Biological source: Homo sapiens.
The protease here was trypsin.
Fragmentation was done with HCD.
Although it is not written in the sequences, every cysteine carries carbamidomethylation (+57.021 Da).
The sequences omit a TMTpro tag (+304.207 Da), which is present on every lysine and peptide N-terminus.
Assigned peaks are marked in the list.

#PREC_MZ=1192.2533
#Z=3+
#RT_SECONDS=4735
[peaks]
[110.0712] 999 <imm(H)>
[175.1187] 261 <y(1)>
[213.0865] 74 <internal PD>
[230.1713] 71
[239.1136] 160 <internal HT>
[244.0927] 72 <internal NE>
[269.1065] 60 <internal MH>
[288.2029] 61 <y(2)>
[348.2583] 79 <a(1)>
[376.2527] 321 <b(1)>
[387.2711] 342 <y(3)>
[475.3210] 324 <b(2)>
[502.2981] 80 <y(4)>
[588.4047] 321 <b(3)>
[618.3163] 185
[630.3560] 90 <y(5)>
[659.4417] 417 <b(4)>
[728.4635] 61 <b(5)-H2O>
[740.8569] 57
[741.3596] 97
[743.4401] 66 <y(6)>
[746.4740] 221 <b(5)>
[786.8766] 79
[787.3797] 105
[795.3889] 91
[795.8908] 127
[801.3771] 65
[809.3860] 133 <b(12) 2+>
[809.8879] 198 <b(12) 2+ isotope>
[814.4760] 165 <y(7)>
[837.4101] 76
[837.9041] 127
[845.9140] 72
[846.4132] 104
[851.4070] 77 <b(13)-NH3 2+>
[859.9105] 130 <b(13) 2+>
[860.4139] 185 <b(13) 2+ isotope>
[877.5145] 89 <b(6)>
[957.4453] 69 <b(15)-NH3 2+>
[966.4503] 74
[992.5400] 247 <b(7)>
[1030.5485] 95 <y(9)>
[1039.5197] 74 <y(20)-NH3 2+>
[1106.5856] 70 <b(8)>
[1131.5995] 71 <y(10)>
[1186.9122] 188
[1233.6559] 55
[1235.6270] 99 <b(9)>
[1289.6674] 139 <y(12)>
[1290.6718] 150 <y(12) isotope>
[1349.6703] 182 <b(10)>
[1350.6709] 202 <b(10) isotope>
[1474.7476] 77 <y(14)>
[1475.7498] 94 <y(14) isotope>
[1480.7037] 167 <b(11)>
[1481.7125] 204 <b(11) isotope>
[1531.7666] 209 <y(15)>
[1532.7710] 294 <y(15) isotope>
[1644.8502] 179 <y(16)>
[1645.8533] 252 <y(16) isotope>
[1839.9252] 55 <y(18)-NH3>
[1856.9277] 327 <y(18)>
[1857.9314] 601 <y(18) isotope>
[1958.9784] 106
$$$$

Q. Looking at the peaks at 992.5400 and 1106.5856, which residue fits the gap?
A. The difference is 114.0456, which corresponds to asparagine (N), residue mass 114.0429.

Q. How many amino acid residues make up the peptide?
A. 31 residues in total.

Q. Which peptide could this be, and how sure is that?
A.
#1 AVLASMDNENMHTPDIGGQGTTSEAIQDVIR	secure